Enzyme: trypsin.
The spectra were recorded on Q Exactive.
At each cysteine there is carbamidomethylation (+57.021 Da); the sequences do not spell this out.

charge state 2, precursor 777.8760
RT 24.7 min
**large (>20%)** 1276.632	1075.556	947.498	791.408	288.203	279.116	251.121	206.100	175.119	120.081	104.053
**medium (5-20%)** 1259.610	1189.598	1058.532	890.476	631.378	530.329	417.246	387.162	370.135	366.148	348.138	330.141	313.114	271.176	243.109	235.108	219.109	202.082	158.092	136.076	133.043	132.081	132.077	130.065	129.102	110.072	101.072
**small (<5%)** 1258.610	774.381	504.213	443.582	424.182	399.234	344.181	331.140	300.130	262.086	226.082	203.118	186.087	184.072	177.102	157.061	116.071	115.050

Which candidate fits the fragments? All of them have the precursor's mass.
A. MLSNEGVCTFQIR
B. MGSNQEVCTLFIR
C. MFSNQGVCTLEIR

Option C, MFSNQGVCTLEIR. b and y ions matched in the spectrum: 2 for A, 2 for B and 13 for C.

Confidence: 0.99
Ions assigned:
175.119 y_1
288.203 y_2
417.246 y_3
530.329 y_4
631.378 y_5
791.408 y_6
890.476 y_7
947.498 y_8
1075.556 y_9
1189.598 y_10
1276.632 y_11
279.116 b_2
366.148 b_3
158.092 y_1-17
271.176 y_2-17
399.234 y_3-18
774.381 y_6-17
1058.532 y_9-17
1258.610 y_11-18
1259.610 y_11-17
348.138 b_3-18
251.121 a_2
184.072 SN-18 internal
186.087 QG internal
202.082 SN internal
235.108 FS internal
243.109 NQ internal
262.086 CT internal
300.130 NQG internal
330.141 SNQ internal
344.181 TLE internal
387.162 SNQG internal
504.213 CTLE internal
101.072 immonium Q
104.053 immonium M
120.081 immonium F
133.043 immonium C(cam)